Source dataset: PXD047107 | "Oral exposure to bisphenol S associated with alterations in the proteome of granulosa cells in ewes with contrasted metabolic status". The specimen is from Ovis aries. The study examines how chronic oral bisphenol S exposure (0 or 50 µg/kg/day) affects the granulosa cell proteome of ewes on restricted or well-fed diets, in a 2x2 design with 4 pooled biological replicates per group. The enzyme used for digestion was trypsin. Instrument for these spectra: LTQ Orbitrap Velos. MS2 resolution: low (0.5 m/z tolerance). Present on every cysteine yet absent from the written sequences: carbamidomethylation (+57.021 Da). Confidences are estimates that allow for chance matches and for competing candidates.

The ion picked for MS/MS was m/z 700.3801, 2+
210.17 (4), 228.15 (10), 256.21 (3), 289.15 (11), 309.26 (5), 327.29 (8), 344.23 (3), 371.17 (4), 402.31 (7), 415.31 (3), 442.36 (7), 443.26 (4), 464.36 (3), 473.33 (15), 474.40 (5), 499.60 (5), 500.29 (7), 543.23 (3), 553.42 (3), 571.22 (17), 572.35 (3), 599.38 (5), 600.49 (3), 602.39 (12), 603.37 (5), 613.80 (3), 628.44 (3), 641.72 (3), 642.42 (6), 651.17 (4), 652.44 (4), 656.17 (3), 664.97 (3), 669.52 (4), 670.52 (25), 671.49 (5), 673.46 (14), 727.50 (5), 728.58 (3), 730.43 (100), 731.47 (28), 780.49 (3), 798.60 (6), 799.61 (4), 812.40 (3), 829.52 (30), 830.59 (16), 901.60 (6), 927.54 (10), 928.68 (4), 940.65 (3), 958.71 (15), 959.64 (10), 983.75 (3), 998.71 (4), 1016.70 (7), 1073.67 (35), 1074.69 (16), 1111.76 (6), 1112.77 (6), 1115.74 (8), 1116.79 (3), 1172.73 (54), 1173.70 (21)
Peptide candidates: no confident match
Precursor neutral mass: 1398.746 Da